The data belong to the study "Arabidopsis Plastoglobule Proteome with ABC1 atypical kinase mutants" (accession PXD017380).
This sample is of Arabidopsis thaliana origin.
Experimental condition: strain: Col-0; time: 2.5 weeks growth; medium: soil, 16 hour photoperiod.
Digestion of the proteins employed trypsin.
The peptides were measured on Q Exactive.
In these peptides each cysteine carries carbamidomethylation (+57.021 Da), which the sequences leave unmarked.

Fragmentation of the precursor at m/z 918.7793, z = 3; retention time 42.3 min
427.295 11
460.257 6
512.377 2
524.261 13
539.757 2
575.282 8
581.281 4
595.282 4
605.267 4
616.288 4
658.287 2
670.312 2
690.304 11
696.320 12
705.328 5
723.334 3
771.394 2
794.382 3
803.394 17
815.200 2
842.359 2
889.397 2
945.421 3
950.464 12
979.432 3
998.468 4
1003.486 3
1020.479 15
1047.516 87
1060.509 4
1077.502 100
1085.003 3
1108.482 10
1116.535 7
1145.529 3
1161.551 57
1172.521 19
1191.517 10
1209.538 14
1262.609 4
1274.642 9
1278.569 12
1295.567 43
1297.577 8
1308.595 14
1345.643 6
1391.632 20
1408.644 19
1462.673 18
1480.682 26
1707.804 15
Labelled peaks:
460.26	y4+
524.26	y9++
575.28	y5+
581.28	y10++
605.27	b10++
690.30	y6+
696.32	b12-H2O++
705.33	b12++
803.39	y7+
945.42	b8+
950.46	y8+
1047.52	y9+
1108.48	b9+
1161.55	y10+
1191.52	b10-H2O+
1209.54	b10+
1262.61	y22++
1274.64	y11+
1308.60	b11+
1391.63	b12-H2O+
1462.67	b13-H2O+
1480.68	b13+
1707.80	b15+
Assignment: MVYDEIHGYTVTAINPFLDDSTPR - near certain
Mods: none | Monoisotopic mass: 2753.3007 Da | Matched intensity: 57% | Backbone bonds with an ion: 14 of 23 | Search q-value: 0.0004 | From protein: (thale cress) hypothetical protein (AXX17_At2g40150, A0A178VN99) | Position in protein: 135-158 | Taxon: Arabidopsis thaliana | Residues whose order the peaks leave open: M1-V2, Y3-G8, S21-R24